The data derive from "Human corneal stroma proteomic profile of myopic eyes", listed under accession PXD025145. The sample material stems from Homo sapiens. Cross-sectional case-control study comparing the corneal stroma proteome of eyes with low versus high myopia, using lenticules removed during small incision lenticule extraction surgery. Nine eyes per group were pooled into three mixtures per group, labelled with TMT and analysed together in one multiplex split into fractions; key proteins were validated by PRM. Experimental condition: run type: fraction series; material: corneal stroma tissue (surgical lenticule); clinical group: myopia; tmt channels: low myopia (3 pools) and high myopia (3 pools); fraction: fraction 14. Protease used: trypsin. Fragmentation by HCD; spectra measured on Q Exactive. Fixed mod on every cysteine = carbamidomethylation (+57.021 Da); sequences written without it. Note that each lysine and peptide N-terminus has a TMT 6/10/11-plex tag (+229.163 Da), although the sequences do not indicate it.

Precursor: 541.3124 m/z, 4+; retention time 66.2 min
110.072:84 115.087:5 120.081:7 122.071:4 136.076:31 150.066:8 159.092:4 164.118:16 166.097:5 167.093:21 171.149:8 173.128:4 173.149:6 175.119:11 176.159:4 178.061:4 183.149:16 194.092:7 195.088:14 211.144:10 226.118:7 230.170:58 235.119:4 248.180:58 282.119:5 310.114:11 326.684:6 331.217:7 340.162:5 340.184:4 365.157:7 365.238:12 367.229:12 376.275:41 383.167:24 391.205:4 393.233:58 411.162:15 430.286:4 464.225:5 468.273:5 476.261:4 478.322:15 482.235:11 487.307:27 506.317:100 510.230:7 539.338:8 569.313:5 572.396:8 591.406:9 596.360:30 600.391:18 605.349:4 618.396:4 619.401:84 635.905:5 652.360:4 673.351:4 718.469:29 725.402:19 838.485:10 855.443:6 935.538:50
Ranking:
* YLIVVTDGHPLEGYK (near certain)
PTMs: only the fixed ones
Taxon: Homo sapiens
Residues whose order the peaks leave open: T6-H9
Peak annotations:
immonium H	110.072
immonium Y	136.076
internal GH-CO	167.093
internal PL-CO	183.149
internal GH	195.088
internal PL	211.144
cleaved tag	230.170
internal HP	235.119
internal DGH	310.114
internal PLE	340.184
a1	365.238
y1	376.275
b1	393.233
internal TDGH	411.162
y6^2+	468.273
a2	478.322
b2	506.317
y2	539.338
a3	591.406
y3	596.360
b9-H2O^2+	605.349
b3	619.401
y10^2+	673.351
b4	718.469
y4	725.402
y5	838.485
y6	935.538